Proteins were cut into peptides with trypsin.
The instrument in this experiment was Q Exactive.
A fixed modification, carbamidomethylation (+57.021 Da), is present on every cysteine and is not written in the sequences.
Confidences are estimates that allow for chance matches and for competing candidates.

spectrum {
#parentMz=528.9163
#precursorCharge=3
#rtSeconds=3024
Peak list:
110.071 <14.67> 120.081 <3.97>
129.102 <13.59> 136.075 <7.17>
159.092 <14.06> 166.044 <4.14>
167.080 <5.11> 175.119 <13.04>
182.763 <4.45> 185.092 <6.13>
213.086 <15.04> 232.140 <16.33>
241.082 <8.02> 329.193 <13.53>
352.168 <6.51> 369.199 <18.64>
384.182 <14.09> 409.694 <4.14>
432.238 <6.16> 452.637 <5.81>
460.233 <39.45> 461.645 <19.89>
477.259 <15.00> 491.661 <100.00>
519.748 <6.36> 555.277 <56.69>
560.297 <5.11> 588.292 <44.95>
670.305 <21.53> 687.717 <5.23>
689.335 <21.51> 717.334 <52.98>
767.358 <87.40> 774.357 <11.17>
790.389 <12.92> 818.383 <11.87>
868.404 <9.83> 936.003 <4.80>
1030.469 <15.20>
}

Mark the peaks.
imm. H (110.071) | imm. W (159.092) | y(1) (175.119) | int(PD-CO) (185.092) | int(PD) (213.086) | y(2) (232.140) | b(3) (329.193) | y(3)-NH3 (352.168) | y(3) (369.199) | y(6) 2+ (384.182) | b(7) 2+ (409.694) | a(4) (432.238) | b(4) (460.233) | y(4) (555.277) | a(5) (560.297) | b(5) (588.292) | y(5) (670.305) | a(6) (689.335) | b(6) (717.334) | y(6) (767.358) | a(7) (790.389) | b(7) (818.383) | y(7) (868.404) | b(9) (1030.469)

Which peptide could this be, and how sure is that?
RATMQETPDWHGR
Confidence: 99%